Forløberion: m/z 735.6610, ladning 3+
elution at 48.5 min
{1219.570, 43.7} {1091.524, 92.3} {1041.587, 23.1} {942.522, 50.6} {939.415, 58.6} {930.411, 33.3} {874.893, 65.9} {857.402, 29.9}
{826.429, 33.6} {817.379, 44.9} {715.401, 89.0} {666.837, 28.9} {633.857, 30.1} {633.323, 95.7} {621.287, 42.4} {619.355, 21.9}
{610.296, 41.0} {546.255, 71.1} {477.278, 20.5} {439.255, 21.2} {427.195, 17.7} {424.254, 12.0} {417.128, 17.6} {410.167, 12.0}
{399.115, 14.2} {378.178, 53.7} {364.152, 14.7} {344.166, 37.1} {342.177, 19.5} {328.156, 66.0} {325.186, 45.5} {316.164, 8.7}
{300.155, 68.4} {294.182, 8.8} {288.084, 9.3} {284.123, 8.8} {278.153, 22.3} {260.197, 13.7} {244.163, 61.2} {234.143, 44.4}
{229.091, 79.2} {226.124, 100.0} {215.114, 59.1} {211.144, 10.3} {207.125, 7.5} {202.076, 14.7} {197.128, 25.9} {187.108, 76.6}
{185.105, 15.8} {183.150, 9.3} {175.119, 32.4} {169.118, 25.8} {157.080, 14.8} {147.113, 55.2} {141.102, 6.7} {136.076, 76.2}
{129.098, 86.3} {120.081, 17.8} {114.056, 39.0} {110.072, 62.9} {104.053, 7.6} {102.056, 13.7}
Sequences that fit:
1. (ac)-ADVEDGDELGAPHSHPGSSASK (prob. 0.99)
PTMs: acetylation on the N-terminus
Chemical formula: C90H137N27O38
Calculated mass: 2203.9618 Da
Matched intensity: 42%
Bonds covered: 11 of 21
Observed mass: 2203.961 Da
Residues whose order the peaks leave open: D2-V3, G6-E8, G10-A11, P12-H13, S14-H15, P16-A20
Identified fragments: 147.113 -> y(1), 234.143 -> y(2), 633.323 -> y(7), 857.402 -> y(9), 1091.524 -> y(11), 546.255 -> y(11)++, 1219.570 -> y(13), 610.296 -> y(13)++, 666.837 -> y(14)++, 817.379 -> y(17)++, 874.893 -> y(18)++, 939.415 -> y(19)++, 114.056 -> b(1), 328.156 -> b(3), 930.411 -> y(19)-H2O++, 300.155 -> a(3), 288.084 -> internal DGD, 417.128 -> internal EDGD, 102.056 -> imm(E), 110.072 -> imm(H)

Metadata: The sample was prepared from Gallus gallus. The study asks how chicken astrovirus infection, linked to white chick syndrome, changes the spleen proteome. Twenty-one-day-old specific-pathogen-free White Leghorn chickens were orally infected with the virus or given PBS, and spleens taken 4 days later were compared by label-free quantitative proteomics and integrated with earlier RNA-seq data. The digest was prepared with trypsin. The spectra were recorded on Q Exactive.